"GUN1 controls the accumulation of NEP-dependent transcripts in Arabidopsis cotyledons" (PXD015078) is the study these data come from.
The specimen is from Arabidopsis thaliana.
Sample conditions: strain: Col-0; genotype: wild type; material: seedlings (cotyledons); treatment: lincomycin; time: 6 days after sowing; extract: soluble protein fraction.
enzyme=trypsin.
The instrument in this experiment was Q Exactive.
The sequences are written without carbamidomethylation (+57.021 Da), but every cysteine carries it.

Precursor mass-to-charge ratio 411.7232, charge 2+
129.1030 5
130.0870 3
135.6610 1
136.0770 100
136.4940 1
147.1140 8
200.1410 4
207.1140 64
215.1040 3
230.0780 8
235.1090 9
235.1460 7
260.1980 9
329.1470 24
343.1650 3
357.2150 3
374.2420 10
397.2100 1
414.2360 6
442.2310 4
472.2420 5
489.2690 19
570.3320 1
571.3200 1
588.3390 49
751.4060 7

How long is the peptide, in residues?
7 residues in total.

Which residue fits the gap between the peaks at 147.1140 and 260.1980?
The spacing of 113.0840 matches leucine or isoleucine (L/I), whose residue mass is 113.0841.

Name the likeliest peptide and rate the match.
AYVDNLK
Match probability: 99%

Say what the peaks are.
y1-H2O: 129.1030
y1-NH3: 130.0870
Y immonium: 136.0770
y1: 147.1140
a2: 207.1140
internal-VD: 215.1040
internal-DN: 230.0780
b2: 235.1090
y2: 260.1980
internal-VDN: 329.1470
internal-DNL: 343.1650
y3-NH3: 357.2150
y3: 374.2420
internal-VDNL: 442.2310
y4-NH3: 472.2420
y4: 489.2690
y5-H2O: 570.3320
y5: 588.3390
y6: 751.4060